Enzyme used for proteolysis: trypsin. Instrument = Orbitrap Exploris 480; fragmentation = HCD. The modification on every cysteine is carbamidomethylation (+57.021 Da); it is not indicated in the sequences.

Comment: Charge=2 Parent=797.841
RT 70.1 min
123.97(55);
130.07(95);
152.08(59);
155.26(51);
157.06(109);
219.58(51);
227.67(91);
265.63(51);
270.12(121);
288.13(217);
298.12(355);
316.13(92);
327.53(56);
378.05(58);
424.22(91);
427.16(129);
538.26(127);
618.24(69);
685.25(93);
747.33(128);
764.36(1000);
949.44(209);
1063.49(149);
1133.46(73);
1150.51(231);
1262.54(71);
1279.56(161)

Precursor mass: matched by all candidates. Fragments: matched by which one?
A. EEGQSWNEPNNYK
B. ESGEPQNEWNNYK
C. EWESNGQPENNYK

The answer is C, EWESNGQPENNYK.

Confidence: very strong
Labelled peaks:
288.13,a2
298.12,b2-H2O
316.13,b2
424.22,y3
427.16,b3-H2O
538.26,y4
685.25,b6-H2O
747.33,y6-NH3
764.36,y6
949.44,y8
1063.49,y9
1150.51,y10
1279.56,y11